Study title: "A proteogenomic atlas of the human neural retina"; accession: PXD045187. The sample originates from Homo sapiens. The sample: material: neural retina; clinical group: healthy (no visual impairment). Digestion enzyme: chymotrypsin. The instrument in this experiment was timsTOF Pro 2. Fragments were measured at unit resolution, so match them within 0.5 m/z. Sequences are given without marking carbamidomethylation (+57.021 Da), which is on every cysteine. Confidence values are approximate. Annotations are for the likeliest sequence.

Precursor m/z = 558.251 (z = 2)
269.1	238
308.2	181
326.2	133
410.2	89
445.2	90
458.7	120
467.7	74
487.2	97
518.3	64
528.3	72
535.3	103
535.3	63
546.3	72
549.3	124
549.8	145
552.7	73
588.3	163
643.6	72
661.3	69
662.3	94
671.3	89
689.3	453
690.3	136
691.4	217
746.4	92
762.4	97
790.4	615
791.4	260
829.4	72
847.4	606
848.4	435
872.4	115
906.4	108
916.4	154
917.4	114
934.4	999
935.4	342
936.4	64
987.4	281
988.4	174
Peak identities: [(269.1, "y2"), (308.2, "y3-H2O"), (326.2, "y3"), (467.7, "b10++"), (487.2, "b5"), (528.3, "y5"), (549.3, "prec-H2O++"), (588.3, "b6"), (661.3, "a7"), (671.3, "b7-H2O"), (689.3, "b7"), (690.3, "b7 13C"), (762.4, "a8"), (790.4, "b8"), (791.4, "b8 13C"), (829.4, "b9-H2O"), (847.4, "b9"), (872.4, "y8"), (906.4, "a10"), (916.4, "b10-H2O"), (934.4, "b10"), (935.4, "b10 13C"), (987.4, "y9"), (988.4, "y9 13C")]
ID: GADSRTTTGSY
Confidence: 99%
Modifications: none
Formula: C44H70N14O20
Calculated mass: 1114.4891 Da
Intensity explained: 75%
Organism: Homo sapiens
Stretches of unproven order: G1-A2, S4-R5